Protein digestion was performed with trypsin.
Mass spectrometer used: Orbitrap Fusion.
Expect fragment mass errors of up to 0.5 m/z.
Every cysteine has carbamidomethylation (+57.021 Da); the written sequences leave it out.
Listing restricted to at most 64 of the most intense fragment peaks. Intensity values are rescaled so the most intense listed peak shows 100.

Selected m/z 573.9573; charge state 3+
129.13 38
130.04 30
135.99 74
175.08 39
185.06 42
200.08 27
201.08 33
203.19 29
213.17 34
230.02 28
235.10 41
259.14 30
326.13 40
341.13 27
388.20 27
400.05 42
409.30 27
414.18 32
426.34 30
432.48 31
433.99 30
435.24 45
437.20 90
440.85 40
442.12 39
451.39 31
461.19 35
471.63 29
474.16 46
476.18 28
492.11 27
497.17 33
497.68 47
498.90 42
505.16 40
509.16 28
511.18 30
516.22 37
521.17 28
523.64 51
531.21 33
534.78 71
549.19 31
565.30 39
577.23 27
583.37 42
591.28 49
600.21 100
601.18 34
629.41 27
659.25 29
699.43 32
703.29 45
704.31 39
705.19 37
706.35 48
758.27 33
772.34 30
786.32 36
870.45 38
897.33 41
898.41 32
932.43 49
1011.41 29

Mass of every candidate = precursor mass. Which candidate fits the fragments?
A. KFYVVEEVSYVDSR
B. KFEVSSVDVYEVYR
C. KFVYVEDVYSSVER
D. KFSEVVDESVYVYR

Answer: D
Matched b and y ions stand at 3 for A, 5 for B, 4 for C and 10 for D.

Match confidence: 99%
Identified fragments: 135.99 Imm-Y, 175.08 y1, 259.14 b2-NH3, 437.20 y3, 492.11 b4, 511.18 b9^2+, 516.22 y8^2+, 565.30 y9^2+, 591.28 b5, 600.21 y4, 601.18 y4 M+1, 699.43 y5, 786.32 y6